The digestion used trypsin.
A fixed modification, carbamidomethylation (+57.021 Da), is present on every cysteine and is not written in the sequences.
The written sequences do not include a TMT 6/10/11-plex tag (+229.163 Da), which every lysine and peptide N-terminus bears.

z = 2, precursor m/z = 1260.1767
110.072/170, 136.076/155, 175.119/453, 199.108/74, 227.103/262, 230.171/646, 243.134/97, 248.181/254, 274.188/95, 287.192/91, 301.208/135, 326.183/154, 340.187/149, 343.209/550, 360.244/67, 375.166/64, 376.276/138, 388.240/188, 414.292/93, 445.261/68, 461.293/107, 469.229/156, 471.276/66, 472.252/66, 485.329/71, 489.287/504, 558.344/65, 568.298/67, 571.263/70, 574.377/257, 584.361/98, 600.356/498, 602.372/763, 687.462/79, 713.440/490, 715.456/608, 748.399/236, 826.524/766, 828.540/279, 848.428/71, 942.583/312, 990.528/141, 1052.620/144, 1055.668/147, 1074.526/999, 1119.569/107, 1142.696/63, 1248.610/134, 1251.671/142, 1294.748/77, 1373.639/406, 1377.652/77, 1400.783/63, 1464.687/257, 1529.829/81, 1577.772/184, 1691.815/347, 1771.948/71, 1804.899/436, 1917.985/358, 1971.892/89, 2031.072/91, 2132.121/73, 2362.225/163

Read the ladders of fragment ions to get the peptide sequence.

From precursor m/z 1260.1767 and charge 2+, the neutral mass comes to 2518.339 Da.

y fragments, read from the C-terminus, starting with one water and one proton (19.018):
y1 175.119: +156.101 = R
y3 343.209: +168.090 = a gap (could be A + P, in either order)
y4 472.252: +129.043 = E
y6 748.399: +276.147 = a gap (could be L/I + Y, in either order)
y8 990.528: +242.129 = a gap (could be E + L/I, in either order)
y9 1119.569: +129.041 = E
y10 1248.610: +129.041 = E
y11 1377.652: +129.042 = E
y12 1464.687: +87.035 = S
y13 1577.772: +113.085 = L/I
y14 1691.815: +114.043 = N
y15 1804.899: +113.084 = L/I
y16 1917.985: +113.086 = L/I
y17 2031.072: +113.087 = L/I
y18 2132.121: +101.049 = T
From: last y ion; to: whole peptide (MH+); difference: 387.23 = a gap (could be A + S, or G + T, after taking off the terminal +229.16, in either order)

b fragments, read from the N-terminus, starting with one proton (1.007):
b1 287.192: +286.185 = G with the terminal +229.16
b2 388.240: +101.048 = T
b3 489.287: +101.047 = T
b4 602.372: +113.085 = L/I
b5 715.456: +113.084 = L/I
b6 828.540: +113.084 = L/I
b7 942.583: +114.043 = N
b8 1055.668: +113.085 = L/I
b9 1142.696: +87.028 = S
b11 1400.783: +258.087 = a gap consistent with E + E
b12 1529.829: +129.046 = E
b14 1771.948: +242.119 = a gap (could be E + L/I, or N + Q, in either order)

Sequence with mass gaps: GTTLLLNLSEEE(242.119 Da)(276.147 Da)E(168.090 Da)R. L = Leu or Ile.

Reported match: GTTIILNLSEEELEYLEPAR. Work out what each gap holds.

LE weighs 242.127, for the gap of 242.119.
YL weighs 276.147, for the gap of 276.147.
PA weighs 168.090, for the gap of 168.090.
Whole peptide: calculated 2518.337 Da, measured 2518.339.

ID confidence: very high
Assigned peaks: 175.12 y1 | 343.21 y3 | 472.25 y4 | 748.40 y6 | 990.53 y8 | 1119.57 y9 | 1248.61 y10 | 1377.65 y11 | 1464.69 y12 | 1577.77 y13 | 1691.82 y14 | 1804.90 y15 | 1917.99 y16 | 2031.07 y17 | 2132.12 y18 | 287.19 b1 | 388.24 b2 | 489.29 b3 | 602.37 b4 | 715.46 b5 | 828.54 b6 | 942.58 b7 | 1055.67 b8 | 1142.70 b9 | 1400.78 b11 | 1529.83 b12 | 1771.95 b14 | 326.18 y3-17 | 471.28 b3-18 | 584.36 b4-18 | 360.24 a2 | 461.29 a3 | 574.38 a4 | 687.46 a5 | 1251.67 precursor-17^2 | 199.11 int EP-28 | 227.10 int EP | 243.13 int EL | 340.19 int LEP | 136.08 imm. Y | 230.17 tag ion